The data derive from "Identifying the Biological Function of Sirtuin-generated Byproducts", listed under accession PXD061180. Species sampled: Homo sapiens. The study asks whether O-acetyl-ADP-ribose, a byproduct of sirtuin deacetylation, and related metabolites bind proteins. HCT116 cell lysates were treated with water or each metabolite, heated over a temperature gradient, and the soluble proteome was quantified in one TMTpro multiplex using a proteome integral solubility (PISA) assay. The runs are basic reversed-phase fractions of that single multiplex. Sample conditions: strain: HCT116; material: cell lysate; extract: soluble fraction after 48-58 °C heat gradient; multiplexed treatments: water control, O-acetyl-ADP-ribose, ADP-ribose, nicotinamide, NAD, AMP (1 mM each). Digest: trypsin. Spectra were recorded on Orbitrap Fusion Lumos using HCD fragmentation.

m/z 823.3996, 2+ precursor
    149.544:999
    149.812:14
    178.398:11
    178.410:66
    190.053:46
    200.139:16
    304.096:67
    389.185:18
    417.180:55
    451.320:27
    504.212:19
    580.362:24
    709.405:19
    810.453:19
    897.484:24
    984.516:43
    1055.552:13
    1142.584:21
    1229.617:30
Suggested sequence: (+42.01)-M(+15.99)NLSSASSTEEK(+304.21)
How sure: 0.99
Molecular formula: C60[13C]7H113N15[15N]2O28S; Precursor error: +0.6 ppm; Intensity explained: 28%; Cleavages seen: 11 of 11; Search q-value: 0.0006; Source protein: Nucleoplasmin-2 (NPM2, Q86SE8); Position in protein: 1-12; Species: Homo sapiens
Peak identities: 190.053 [b1], 304.096 [b2], 389.185 [a3], 417.180 [b3], 451.320 [y1], 504.212 [b4], 580.362 [y2], 709.405 [y3], 810.453 [y4], 897.484 [y5], 984.516 [y6], 1055.552 [y7], 1142.584 [y8], 1229.617 [y9]